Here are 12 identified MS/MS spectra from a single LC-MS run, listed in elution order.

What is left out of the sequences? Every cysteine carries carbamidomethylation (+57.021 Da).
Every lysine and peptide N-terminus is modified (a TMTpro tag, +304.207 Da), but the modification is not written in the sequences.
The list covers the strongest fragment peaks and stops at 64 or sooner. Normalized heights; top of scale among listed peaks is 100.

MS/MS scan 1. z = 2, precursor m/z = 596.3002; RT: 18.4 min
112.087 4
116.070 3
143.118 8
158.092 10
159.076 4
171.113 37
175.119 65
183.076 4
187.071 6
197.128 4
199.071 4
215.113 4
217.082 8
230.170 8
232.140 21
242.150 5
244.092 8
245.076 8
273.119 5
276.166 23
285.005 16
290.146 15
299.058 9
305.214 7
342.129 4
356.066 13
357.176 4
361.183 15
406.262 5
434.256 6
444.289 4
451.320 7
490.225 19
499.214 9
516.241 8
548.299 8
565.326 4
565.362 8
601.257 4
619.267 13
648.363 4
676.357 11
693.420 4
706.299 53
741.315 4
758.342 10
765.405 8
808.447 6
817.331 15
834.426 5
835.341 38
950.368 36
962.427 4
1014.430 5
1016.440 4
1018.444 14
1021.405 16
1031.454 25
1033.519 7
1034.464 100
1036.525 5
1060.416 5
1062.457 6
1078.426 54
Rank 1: ENQPEDR
Confidence: firm, 98%
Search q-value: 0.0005
Explained peaks:
mz,ion
175.12,y1 +R
290.15,y2 +D
516.24,y4 +PE
758.34,y6 +NQ
434.26,b1 +E
548.30,b2 +N
676.36,b3 +Q
158.09,y1-NH3
273.12,y2-NH3
499.21,y4-NH3
741.32,y6-NH3
406.26,a1
648.36,a3
112.09,imm. R-NH3
305.21,whole tag

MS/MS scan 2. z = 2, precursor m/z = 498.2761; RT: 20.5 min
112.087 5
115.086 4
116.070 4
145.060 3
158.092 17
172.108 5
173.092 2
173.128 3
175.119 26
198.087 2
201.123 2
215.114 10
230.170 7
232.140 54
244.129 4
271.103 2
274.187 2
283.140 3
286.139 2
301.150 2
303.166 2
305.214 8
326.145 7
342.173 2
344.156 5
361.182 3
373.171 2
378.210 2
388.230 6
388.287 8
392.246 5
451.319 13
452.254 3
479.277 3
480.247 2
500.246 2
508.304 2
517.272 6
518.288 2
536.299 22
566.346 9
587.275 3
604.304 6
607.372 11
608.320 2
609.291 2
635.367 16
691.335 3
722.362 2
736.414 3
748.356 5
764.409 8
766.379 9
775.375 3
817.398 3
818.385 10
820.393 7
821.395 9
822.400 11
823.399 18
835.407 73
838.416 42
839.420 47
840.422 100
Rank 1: SSGVEGR
Confidence: firm, 99%
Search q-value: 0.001
Explained peaks:
mz,ion
175.12,y1 +R
232.14,y2 +G
361.18,y3 +E
517.27,y5 +GV
604.30,y6 +S
392.25,b1 +S
479.28,b2 +S
536.30,b3 +G
635.37,b4 +V
764.41,b5 +E
158.09,y1-NH3
215.11,y2-NH3
344.16,y3-NH3
500.25,y5-NH3
587.28,y6-NH3
518.29,b3-H2O
508.30,a3
607.37,a4
736.41,a5
244.13,int. SGV
286.14,int. GVE
373.17,int. SGVE
112.09,imm. R-NH3
305.21,whole tag

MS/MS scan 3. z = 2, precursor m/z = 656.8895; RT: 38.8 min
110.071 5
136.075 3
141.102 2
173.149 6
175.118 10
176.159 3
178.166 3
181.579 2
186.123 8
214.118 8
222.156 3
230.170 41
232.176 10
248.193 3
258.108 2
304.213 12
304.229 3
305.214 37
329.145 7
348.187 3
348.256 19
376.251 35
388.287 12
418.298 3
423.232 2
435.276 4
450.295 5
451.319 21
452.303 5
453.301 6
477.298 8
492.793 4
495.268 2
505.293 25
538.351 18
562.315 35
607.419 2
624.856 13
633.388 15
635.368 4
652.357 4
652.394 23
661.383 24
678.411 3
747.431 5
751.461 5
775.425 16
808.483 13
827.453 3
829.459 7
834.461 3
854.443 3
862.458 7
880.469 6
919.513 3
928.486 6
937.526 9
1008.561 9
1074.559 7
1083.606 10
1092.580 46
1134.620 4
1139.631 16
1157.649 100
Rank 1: AEGVNSK
Confidence: firm, 99%
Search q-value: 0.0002
Explained peaks:
mz,ion
451.32,y1 +K
538.35,y2 +S
652.39,y3 +N
751.46,y4 +V
808.48,y5 +G
937.53,y6 +E
376.25,b1 +A
505.29,b2 +E
562.32,b3 +G
661.38,b4 +V
775.43,b5 +N
862.46,b6 +S
635.37,y3-NH3
919.51,y6-H2O
348.26,a1
477.30,a2
633.39,a4
747.43,a5
834.46,a6
305.21,whole tag

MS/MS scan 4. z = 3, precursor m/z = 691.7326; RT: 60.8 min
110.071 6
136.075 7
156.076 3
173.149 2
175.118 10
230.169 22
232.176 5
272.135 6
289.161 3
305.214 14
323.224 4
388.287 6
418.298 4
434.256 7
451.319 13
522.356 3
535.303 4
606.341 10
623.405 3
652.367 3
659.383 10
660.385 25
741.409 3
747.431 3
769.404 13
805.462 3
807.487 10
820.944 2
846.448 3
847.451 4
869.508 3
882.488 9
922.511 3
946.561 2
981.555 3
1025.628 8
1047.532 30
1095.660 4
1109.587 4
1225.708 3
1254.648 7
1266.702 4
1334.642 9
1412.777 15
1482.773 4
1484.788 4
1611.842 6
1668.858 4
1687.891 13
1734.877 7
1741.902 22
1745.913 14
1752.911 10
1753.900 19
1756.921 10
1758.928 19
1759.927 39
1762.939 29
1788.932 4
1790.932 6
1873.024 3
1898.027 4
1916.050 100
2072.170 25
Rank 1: ETAYIVERPSTAK
Confidence: good, 90%
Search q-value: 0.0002
Explained peaks:
mz,ion
451.32,y1 +K
522.36,y2 +A
623.41,y3 +T
807.49,y5 +PS
434.26,b1 +E
535.30,b2 +T
606.34,b3 +A
769.40,b4 +Y
882.49,b5 +I
981.56,b6 +V
1266.70,b8 +ER
946.56,y6-NH3
741.41,a4
136.08,imm. Y
305.21,whole tag

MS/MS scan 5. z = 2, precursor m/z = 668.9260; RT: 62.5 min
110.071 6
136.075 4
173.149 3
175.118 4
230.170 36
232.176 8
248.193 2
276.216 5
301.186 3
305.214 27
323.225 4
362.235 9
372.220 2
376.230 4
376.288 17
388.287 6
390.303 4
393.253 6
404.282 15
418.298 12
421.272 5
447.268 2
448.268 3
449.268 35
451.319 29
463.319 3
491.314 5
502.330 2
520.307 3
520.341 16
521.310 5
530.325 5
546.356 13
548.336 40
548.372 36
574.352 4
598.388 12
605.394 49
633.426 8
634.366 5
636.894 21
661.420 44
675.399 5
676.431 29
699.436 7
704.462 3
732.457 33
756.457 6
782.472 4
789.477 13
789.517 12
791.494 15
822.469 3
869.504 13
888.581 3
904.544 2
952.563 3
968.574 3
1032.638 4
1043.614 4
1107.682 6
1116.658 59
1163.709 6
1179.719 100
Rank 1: GSVLAGPK
Confidence: firm, 99%
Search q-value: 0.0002
Explained peaks:
mz,ion
451.32,y1 +K
548.37,y2 +P
605.39,y3 +G
676.43,y4 +A
789.52,y5 +L
888.58,y6 +V
362.24,b1 +G
449.27,b2 +S
548.34,b3 +V
661.42,b4 +L
732.46,b5 +A
789.48,b6 +G
530.33,b3-H2O
421.27,a2
520.34,a3
633.43,a4
704.46,a5
305.21,whole tag

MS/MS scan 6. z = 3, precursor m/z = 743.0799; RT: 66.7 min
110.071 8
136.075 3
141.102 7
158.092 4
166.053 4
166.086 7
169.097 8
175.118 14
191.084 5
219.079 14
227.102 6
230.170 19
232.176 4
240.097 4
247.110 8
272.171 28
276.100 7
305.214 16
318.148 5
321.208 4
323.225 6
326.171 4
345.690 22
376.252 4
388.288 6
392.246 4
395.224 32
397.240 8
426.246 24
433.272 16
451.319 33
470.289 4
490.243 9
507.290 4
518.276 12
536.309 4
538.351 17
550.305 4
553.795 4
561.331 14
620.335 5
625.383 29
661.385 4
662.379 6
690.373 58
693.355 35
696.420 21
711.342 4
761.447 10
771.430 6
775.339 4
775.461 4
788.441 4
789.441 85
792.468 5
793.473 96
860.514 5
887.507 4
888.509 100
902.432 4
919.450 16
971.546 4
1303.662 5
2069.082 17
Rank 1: QQEVVM[+15.9949]AGASLPASSK
Confidence: firm, 99%
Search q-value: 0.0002
Explained peaks:
mz,ion
451.32,y1 +K
538.35,y2 +S
625.38,y3 +S
696.42,y4 +A
793.47,y5 +P
397.24,y5++
433.27,b1 +Q
561.33,b2 +Q
690.37,b3 +E
789.44,b4 +V
888.51,b5 +V
775.46,y5-H2O
771.43,b4-H2O
971.55,b6-CH4SO
1303.66,b10-H2O
662.38,a3
761.45,a4
860.51,a5
141.10,int. PA-CO
169.10,int. PA
191.08,int. M[+15.9949]A-CO
219.08,int. M[+15.9949]A
247.11,int. VM[+15.9949]
276.10,int. M[+15.9949]AG
318.15,int. VM[+15.9949]A
305.21,whole tag

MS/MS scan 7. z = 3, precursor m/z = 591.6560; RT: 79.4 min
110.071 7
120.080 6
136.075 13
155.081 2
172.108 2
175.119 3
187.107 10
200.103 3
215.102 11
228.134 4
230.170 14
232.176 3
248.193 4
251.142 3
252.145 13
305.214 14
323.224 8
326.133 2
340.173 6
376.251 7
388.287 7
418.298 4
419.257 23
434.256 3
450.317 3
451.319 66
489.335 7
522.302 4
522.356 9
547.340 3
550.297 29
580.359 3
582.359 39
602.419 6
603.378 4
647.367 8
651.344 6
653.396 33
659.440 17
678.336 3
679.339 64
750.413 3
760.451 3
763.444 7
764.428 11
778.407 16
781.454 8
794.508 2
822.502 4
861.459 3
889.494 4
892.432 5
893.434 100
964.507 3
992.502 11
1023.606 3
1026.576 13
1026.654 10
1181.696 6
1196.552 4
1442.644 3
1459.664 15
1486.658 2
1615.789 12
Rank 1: NMEVDVQAMK
Confidence: firm, 99%
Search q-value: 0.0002
Explained peaks:
mz,ion
451.32,y1 +K
582.36,y2 +M
653.40,y3 +A
781.45,y4 +Q
419.26,b1 +N
550.30,b2 +M
679.34,b3 +E
778.41,b4 +V
893.43,b5 +D
992.50,b6 +V
763.44,y4-H2O
764.43,y4-NH3
522.30,a2
651.34,a3
750.41,a4
964.51,a6
172.11,int. QA-CO
187.11,int. VD-CO
200.10,int. QA
215.10,int. VD
228.13,int. VQ
305.21,whole tag

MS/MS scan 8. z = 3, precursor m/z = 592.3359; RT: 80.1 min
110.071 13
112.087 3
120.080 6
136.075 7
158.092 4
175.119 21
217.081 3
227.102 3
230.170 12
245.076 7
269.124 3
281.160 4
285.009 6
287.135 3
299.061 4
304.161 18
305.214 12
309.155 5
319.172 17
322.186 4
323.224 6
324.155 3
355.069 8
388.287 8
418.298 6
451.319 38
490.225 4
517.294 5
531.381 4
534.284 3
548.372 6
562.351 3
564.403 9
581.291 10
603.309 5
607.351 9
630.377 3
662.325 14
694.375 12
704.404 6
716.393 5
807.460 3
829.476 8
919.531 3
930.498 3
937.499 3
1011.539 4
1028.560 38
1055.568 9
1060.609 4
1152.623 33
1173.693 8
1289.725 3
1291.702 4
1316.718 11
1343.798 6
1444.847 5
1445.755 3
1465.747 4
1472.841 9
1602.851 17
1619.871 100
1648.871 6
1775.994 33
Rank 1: M[+15.9949]EILEM[+15.9949]QLK
Confidence: good, 90%
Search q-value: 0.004
Explained peaks:
mz,ion
451.32,y1 +K
564.40,y2 +L
581.29,b2 +M[+15.9949]E
694.38,b3 +I
807.46,b4 +L
517.29,b2-CH4SO
630.38,b3-CH4SO
305.21,whole tag

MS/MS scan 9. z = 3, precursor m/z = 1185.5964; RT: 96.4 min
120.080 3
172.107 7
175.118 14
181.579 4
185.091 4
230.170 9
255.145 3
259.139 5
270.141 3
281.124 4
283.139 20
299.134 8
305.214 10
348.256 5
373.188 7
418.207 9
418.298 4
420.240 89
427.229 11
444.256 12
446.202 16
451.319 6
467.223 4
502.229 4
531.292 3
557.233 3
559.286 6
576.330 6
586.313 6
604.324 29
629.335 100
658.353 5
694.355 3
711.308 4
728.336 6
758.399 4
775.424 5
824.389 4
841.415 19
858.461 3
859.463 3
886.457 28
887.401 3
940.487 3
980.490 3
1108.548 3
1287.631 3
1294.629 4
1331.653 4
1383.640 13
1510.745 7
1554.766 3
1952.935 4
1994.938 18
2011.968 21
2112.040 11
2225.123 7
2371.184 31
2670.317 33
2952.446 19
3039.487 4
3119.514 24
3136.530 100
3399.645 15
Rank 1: DPSPGQPSNFIVPFQEQAWQRPDGQPATR
Confidence: good, 90%
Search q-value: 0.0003
Explained peaks:
mz,ion
175.12,y1 +R
444.26,y4 +PAT
629.34,y6 +GQ
841.42,y8 +PD
1510.75,y13
2011.97,y17
2371.18,y20 +FIV
420.24,b1 +D
604.32,b3 +PS
758.40,b5 +PG
886.46,b6 +Q
1331.65,b10
259.14,y2-NH3
427.23,y4-NH3
824.39,y8-NH3
980.49,y9-NH3
1108.55,y10-NH3
1294.63,y11-NH3
1994.94,y17-NH3
586.31,b3-H2O
576.33,a3
858.46,a6
185.09,int. PS
281.12,int. PSN-H2O
283.14,int. PGQ
299.13,int. PSN
373.19,int. PFQ
446.20,int. PSNF
467.22,int. PSPGQ
502.23,int. PFQE
559.29,int. PSNFI
658.35,int. PSNFIV
120.08,imm. F
305.21,whole tag
859.46,a6 isotope

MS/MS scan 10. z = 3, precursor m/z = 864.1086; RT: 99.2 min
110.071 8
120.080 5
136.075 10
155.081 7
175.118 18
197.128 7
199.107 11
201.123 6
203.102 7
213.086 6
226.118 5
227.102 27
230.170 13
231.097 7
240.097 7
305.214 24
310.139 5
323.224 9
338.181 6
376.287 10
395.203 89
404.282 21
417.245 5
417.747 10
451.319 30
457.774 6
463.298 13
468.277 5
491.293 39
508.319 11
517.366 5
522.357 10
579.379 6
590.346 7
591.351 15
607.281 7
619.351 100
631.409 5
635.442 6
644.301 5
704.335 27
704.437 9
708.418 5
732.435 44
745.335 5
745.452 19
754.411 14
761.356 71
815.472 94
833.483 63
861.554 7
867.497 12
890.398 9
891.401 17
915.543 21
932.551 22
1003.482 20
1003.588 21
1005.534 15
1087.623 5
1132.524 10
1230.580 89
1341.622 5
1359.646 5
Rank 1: WQLTVATEQPELEGPPDGYR
Confidence: firm, 99%
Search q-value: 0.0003
Explained peaks:
mz,ion
175.12,y1 +R
338.18,y2 +Y
395.20,y3 +G
607.28,y5 +PD
704.34,y6 +P
761.36,y7 +G
890.40,y8 +E
1003.48,y9 +L
1132.52,y10 +E
491.29,b1 +W
619.35,b2 +Q
732.44,b3 +L
833.48,b4 +T
932.55,b5 +V
1003.59,b6 +A
815.47,b4-H2O
463.30,a1
591.35,a2
704.44,a3
155.08,int. GP
199.11,int. PE-CO
201.12,int. TV
203.10,int. TE-CO
213.09,int. PD
226.12,int. QP
227.10,int. PE
231.10,int. TE
310.14,int. PPD
136.08,imm. Y
305.21,whole tag

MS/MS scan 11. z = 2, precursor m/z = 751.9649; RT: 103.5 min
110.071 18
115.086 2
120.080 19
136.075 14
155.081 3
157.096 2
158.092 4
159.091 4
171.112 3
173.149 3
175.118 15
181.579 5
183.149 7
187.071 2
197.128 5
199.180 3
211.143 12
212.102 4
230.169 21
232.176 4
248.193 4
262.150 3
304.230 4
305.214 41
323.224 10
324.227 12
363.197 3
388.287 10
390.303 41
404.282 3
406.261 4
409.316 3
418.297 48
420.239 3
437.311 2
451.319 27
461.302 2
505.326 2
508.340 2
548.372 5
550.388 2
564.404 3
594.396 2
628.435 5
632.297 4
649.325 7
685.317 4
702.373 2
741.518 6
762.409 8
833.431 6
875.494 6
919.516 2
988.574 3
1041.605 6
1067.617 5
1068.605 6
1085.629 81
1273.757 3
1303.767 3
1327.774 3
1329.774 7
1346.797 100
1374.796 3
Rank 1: IPLLIGGATTSR
Confidence: firm, 99%
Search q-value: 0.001
Explained peaks:
mz,ion
175.12,y1 +R
262.15,y2 +S
363.20,y3 +T
649.33,y7
762.41,y8 +I
875.49,y9 +L
988.57,y10 +L
1085.63,y11 +P
418.30,b1 +I
628.44,b3 +PL
741.52,b4 +L
158.09,y1-NH3
632.30,y7-NH3
1067.62,y11-H2O
1068.61,y11-NH3
390.30,a1
324.23,int. PLL
437.31,int. PLLI
305.21,whole tag

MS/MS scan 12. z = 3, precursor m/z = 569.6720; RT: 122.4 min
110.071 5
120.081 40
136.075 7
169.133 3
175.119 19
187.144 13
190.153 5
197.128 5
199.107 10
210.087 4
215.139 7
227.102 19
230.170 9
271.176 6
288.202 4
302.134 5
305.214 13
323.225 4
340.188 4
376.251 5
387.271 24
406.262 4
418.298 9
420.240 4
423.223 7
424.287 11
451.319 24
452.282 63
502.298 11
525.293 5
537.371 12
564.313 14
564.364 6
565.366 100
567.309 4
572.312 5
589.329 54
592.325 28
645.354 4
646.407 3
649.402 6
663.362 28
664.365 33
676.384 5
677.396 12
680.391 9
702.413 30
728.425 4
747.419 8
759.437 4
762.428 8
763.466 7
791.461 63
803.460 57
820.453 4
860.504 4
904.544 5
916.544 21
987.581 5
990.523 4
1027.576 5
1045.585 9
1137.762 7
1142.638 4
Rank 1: FIPEITISDVLR
Confidence: firm, 99%
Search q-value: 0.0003
Explained peaks:
mz,ion
175.12,y1 +R
288.20,y2 +L
387.27,y3 +V
502.30,y4 +D
589.33,y5 +S
702.41,y6 +I
803.46,y7 +T
916.54,y8 +I
1045.59,y9 +E
1142.64,y10 +P
452.28,b1 +F
565.37,b2 +I
791.46,b4 +PE
904.54,b5 +I
271.18,y2-NH3
1027.58,y9-H2O
987.58,b6-H2O
424.29,a1
537.37,a2
763.47,a4
187.14,int. IT-CO
197.13,int. IT-H2O
199.11,int. PE-CO
215.14,int. IT
227.10,int. PE
302.13,int. SDV
340.19,int. IPE
120.08,imm. F
305.21,whole tag

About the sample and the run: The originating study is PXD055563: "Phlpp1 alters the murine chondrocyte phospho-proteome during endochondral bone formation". Species sampled: Mus musculus. Recorded for this sample: material: chondrocytes; extract: total protein (unenriched); fraction: 02. enzyme=trypsin. The instrument used was Orbitrap Fusion Lumos.